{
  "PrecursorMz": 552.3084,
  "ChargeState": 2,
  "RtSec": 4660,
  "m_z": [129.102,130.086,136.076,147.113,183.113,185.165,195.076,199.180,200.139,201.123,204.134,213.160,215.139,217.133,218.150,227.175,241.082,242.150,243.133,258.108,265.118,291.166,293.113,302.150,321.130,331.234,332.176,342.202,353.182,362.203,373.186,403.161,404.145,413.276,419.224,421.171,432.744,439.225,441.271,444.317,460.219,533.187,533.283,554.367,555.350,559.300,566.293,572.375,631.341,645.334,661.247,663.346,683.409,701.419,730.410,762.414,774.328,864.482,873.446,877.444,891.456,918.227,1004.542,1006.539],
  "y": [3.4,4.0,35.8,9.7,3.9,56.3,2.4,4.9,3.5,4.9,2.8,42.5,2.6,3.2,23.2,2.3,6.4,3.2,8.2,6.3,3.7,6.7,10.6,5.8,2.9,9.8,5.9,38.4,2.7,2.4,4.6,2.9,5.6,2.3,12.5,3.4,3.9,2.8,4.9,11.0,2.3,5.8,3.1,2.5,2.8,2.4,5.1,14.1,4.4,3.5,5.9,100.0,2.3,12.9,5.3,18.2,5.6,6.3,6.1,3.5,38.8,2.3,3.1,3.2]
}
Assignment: VLEVPFGASGK
Confidence: high
Modified residues: none; Molecular formula: C51H82N12O15; Calculated mass: 1102.6023 Da; Cleavages seen: 10 of 10; Taxon: Chlamydomonas reinhardtii; Observed mass: 1102.602 Da; Residues the ladder does not order: none
Fragment ions: y1 (147.113), y2 (204.134), y3 (291.166), y4 (362.203), y5 (419.224), y6 (566.293), y7 (663.346), y7++ (332.176), y8 (762.414), y9 (891.456), y10 (1004.542), b2 (213.160), b3 (342.202), b4 (441.271), y1-H2O (129.102), y1-NH3 (130.086), y7-H2O (645.334), y9-H2O (873.446), a2 (185.165), a4 (413.276), internal LE-CO (215.139), internal LE (243.133), internal PFG (302.150), internal PFGA (373.186), internal PFGAS (460.219)

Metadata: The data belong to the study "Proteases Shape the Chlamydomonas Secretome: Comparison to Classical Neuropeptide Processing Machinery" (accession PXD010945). The sample derives from Chlamydomonas reinhardtii. Experimental condition: material: soluble secretome of mating gametes; extract: SDS-PAGE gel slice, tryptic digest. Digested with trypsin. Note that the instrument was Orbitrap Fusion.